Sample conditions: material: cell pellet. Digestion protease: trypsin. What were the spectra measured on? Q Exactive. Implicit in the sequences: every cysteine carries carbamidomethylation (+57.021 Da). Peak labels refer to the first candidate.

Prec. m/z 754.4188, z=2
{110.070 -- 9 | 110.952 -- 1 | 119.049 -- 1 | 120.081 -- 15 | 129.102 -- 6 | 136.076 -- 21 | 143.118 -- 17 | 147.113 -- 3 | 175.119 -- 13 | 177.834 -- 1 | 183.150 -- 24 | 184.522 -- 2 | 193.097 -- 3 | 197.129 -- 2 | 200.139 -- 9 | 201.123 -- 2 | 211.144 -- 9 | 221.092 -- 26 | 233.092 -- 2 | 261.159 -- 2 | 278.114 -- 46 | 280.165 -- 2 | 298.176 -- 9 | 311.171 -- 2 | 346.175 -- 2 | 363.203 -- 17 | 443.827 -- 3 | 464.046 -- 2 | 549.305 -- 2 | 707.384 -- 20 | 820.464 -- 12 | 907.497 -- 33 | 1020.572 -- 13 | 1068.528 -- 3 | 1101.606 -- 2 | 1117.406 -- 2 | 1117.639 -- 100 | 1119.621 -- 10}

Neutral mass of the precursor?
Evaluating 2 × (m/z − 1.00728) gives 1506.823 Da.

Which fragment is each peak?
175.119: y1, 707.384: y7, 820.464: y8, 907.497: y9, 1020.572: y10, 1117.639: y11, 221.092: b2, 278.114: b3, 193.097: a2, 183.150: internal IP-CO, 201.123: internal LS, 211.144: internal IP, 280.165: internal PLS-H2O, 298.176: internal PLS, 120.081: Imm-F, 136.076: Imm-Y

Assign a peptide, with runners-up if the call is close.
{"YGGIPLSLGTGLGFR": "99%"}